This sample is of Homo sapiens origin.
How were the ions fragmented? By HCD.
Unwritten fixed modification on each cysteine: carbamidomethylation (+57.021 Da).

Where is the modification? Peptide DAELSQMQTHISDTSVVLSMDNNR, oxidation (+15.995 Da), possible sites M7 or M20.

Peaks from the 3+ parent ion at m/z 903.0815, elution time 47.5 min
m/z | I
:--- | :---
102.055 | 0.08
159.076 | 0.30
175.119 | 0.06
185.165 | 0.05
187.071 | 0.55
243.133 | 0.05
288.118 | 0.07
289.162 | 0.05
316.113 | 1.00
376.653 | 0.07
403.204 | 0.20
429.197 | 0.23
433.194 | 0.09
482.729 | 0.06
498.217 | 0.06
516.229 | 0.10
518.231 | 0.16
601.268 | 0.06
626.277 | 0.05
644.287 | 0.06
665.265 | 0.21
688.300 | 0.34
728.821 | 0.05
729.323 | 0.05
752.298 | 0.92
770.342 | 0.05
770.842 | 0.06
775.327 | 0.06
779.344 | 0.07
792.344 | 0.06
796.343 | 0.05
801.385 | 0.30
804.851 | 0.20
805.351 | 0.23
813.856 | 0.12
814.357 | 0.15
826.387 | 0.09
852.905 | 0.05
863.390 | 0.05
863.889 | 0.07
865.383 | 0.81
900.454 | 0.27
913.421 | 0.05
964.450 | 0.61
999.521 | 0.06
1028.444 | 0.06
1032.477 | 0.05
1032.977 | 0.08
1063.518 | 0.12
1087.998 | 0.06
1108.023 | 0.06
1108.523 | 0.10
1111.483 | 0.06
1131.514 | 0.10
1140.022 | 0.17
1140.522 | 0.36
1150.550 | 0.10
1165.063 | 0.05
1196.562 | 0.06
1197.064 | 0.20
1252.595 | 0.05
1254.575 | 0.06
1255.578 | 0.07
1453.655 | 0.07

y6 at 752.298, y7 at 865.383 and y8 at 964.450 can be explained by M20 but not by M7. The site is M20: DAELSQMQTHISDTSVVLSM(ox)DNNR.

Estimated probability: 0.99
Ion assignments:
mz,ion
102.055,immonium E
159.076,a2
175.119,y1
187.071,b2
243.133,internal EL
288.118,a3
289.162,y2
316.113,b3
376.653,y6++
403.204,y3
429.197,b4
433.194,y7++
482.729,y8++
498.217,b5-H2O
516.229,b5
518.231,y4
601.268,y5-CH4SO
626.277,b6-H2O
644.287,b6
665.265,y5
688.300,y6-CH4SO
728.821,b13++
729.323,b13++ 13C
752.298,y6
770.342,b14-H2O++
770.842,b14-H2O++ 13C
775.327,b7
779.344,b14++
801.385,y7-CH4SO
813.856,b15-H2O++
814.357,b15-H2O++ 13C
863.390,b16-H2O++
863.889,b16-NH3++
865.383,y7
900.454,y8-CH4SO
913.421,b17-NH3++
964.450,y8
999.521,y9-CH4SO
1032.477,y18++
1032.977,y18++ 13C
1063.518,y9
1087.998,y19-NH3++
1108.023,y20-CH4SO++
1108.523,y20-CH4SO++ 13C
1131.514,y20-NH3++
1140.022,y20++
1140.522,y20++ 13C
1150.550,y10
1196.562,y21++
1254.575,b11
1255.578,b11 13C
1453.655,y13